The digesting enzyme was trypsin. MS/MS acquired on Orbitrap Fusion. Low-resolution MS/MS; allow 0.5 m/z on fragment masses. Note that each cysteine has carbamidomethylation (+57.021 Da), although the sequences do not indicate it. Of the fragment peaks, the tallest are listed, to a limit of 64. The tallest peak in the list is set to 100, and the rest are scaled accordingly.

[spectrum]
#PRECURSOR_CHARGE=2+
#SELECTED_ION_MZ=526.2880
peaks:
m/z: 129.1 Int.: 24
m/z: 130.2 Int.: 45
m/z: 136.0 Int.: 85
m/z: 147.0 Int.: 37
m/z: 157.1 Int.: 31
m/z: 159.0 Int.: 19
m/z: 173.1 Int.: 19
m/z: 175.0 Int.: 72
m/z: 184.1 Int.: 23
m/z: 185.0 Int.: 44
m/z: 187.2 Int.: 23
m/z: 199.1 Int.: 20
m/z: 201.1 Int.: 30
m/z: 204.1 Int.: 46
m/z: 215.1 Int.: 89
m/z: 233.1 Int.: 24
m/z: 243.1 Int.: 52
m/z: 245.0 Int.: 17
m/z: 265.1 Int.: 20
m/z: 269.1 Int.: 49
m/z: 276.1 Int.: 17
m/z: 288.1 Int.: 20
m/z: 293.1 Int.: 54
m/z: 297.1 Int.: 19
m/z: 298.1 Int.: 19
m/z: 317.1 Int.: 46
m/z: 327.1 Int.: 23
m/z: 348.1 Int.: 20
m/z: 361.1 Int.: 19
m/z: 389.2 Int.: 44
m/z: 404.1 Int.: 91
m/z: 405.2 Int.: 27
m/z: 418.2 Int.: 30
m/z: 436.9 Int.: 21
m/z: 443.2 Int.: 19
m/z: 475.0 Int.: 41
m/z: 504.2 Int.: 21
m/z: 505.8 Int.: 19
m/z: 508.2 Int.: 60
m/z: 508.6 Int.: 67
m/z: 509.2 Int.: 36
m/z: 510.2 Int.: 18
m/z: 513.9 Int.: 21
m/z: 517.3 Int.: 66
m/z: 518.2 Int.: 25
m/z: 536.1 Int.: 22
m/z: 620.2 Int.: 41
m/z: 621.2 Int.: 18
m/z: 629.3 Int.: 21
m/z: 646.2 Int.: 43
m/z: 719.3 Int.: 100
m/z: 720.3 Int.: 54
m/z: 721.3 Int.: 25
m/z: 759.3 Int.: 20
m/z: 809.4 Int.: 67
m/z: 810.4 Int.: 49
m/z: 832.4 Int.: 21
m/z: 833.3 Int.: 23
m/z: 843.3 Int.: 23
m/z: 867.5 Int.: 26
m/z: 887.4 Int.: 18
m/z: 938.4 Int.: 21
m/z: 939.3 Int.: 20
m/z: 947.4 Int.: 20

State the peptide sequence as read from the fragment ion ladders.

Precursor m/z 526.2880 at 2+ works out to 1050.561 Da neutral mass.

The y-ion series, read from the C-terminus, with a start of 19.018 (water plus a proton):
y1 147.0: +128.0 = K/Q
y2 204.1: +57.1 = G
y3 317.1: +113.0 = L/I
y4 404.1: +87.0 = S
y6 646.2: +242.1 = a gap (could be E + L/I, or K/Q + N, in either order)
y7 809.4: +163.2 = Y
y8 938.4: +129.0 = E
Between the last y ion and the whole peptide (MH+): 113.2 = L/I

Together the steps give LEY[242.1]SLG(K/Q), with each open stretch written as its mass. Read L as L or I.

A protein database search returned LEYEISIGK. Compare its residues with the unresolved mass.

- EI: calculated 242.127, observed 242.1
Peptide mass: 1050.560 Da (calculated).

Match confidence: very high, 99%
Fragment matches: [(404.1, "y4"), (215.1, "a2"), (136.0, "imm. Y"), (809.4, "y7"), (243.1, "b2"), (317.1, "y3"), (204.1, "y2"), (646.2, "y6"), (147.0, "y1"), (405.2, "y4 isotope"), (129.1, "y1-18"), (629.3, "y6-17"), (938.4, "y8"), (887.4, "b8-18")]